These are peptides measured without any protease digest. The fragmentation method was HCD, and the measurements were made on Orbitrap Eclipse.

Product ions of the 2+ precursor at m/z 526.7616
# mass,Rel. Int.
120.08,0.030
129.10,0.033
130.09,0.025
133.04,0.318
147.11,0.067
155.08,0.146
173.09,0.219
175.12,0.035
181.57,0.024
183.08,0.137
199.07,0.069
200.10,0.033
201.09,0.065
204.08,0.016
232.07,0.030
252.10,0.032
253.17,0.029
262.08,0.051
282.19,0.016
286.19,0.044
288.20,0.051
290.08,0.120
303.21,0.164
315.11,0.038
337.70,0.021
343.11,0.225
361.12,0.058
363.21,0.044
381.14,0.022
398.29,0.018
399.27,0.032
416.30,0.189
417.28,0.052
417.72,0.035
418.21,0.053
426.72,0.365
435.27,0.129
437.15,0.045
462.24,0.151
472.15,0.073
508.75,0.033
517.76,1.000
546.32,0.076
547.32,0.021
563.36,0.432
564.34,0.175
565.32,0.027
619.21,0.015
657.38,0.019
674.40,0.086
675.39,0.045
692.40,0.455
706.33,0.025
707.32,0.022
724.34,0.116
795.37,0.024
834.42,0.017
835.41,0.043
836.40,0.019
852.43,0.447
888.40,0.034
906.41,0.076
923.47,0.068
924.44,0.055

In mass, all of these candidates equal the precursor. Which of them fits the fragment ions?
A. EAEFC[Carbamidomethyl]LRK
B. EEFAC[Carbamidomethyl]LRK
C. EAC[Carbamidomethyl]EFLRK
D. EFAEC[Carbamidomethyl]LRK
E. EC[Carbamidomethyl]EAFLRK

C, namely EAC[Carbamidomethyl]EFLRK. Matching the b and y ions to the spectrum gives 9 for A, 6 for B, 13 for C, 6 for D and 9 for E.

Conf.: secure, 99%
Fragment ions:
Imm-F: 120.08
y1-H2O: 129.10
y1-NH3: 130.09
Imm-C(cam): 133.04
y1: 147.11
a2: 173.09
b2-H2O: 183.08
b2: 201.09
AC[Carbamidomethyl]-CO internal: 204.08
AC[Carbamidomethyl] internal: 232.07
C[Carbamidomethyl]E-CO internal: 262.08
y4^2+: 282.19
y2-NH3: 286.19
C[Carbamidomethyl]E internal: 290.08
y2: 303.21
y5-H2O^2+: 337.70
b3-H2O: 343.11
b3: 361.12
y3-H2O: 398.29
y3-NH3: 399.27
y3: 416.30
y6-H2O^2+: 417.72
y6-NH3^2+: 418.21
y6^2+: 426.72
C[Carbamidomethyl]EF internal: 437.15
y7^2+: 462.24
b4-H2O: 472.15
precursor-H2O^2+: 517.76
y4: 563.36
b5-H2O: 619.21
y5-H2O: 674.40
y5-NH3: 675.39
y5: 692.40
y6-H2O: 834.42
y6-NH3: 835.41
y6: 852.43
b7-H2O: 888.40
b7: 906.41
y7: 923.47